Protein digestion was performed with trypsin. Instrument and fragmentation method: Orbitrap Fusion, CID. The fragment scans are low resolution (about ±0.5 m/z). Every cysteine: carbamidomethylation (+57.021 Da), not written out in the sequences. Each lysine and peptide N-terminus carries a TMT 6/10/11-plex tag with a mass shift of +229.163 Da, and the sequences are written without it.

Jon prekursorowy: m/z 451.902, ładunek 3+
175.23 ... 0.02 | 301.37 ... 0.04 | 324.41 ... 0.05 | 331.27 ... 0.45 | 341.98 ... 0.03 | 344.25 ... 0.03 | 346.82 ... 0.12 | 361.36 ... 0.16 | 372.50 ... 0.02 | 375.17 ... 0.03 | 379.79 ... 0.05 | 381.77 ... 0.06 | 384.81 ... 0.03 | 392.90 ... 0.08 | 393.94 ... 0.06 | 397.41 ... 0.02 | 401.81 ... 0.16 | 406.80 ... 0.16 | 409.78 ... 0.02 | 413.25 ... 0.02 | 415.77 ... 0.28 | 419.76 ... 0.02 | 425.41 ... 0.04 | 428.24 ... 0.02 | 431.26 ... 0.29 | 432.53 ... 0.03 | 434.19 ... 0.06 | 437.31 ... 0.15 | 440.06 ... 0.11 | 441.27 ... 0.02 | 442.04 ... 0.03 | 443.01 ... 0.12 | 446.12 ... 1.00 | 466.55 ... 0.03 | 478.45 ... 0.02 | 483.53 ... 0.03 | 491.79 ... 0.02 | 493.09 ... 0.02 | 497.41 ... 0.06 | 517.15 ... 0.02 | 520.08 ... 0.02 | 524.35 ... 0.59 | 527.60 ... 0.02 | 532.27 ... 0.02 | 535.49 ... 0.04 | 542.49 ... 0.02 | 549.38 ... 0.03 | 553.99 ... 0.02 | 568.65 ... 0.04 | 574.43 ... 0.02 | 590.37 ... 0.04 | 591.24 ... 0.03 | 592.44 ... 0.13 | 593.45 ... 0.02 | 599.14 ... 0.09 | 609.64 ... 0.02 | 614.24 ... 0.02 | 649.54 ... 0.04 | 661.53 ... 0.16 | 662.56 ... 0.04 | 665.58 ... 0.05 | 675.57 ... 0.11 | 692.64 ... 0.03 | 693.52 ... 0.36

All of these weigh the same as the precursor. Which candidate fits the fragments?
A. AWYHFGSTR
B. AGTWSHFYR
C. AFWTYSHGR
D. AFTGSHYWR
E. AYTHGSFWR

It is D, AFTGSHYWR.

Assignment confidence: very high, 99%
Labelled peaks: 175.23 y1, 301.37 b1, 331.27 y4++, 361.36 y2, 406.80 b6-H2O++, 415.77 b6++, 446.12 precursor-H2O+++, 524.35 y3, 549.38 b3, 661.53 y4, 662.56 y4 iso1, 675.57 b5-H2O, 693.52 b5